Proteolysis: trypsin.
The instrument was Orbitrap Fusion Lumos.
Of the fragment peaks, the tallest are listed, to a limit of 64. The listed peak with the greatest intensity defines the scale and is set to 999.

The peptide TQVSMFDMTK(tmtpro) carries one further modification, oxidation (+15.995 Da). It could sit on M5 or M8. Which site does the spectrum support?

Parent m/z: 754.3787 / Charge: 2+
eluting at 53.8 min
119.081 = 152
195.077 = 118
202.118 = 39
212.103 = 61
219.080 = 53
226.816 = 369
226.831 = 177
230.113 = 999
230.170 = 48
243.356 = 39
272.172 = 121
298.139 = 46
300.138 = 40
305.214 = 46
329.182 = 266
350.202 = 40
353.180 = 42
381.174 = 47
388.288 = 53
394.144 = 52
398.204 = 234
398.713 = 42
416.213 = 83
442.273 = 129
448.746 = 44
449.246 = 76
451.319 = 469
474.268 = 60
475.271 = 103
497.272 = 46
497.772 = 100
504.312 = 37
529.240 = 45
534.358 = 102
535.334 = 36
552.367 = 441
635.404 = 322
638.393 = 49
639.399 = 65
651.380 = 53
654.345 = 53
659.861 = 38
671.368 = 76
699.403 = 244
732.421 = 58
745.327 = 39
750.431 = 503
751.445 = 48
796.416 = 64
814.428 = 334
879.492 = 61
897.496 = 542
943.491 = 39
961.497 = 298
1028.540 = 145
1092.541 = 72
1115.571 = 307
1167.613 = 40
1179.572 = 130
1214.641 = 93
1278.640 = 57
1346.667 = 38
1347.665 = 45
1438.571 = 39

The ions y3 at 699.403, y4 at 814.428 and y5 at 961.497 fit M8 and not M5. The modification resides on M8; written in full, TQVSMFDM(ox)TK(tmtpro).

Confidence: 99%
Identified fragments:
  202.118 a2
  212.103 b2-H2O
  219.080 int SM
  230.113 b2
  305.214 intact tag
  329.182 b3
  394.144 int MFD
  398.204 b4-H2O
  416.213 b4
  451.319 y1
  529.240 b5-H2O
  534.358 y2-H2O
  552.367 y2
  635.404 y3-CH4SO
  699.403 y3
  750.431 y4-CH4SO
  796.416 y4-H2O
  814.428 y4
  897.496 y5-CH4SO
  943.491 y5-H2O
  961.497 y5
  1028.540 y6-CH4SO
  1092.541 y6
  1115.571 y7-CH4SO
  1179.572 y7
  1214.641 y8-CH4SO
  1278.640 y8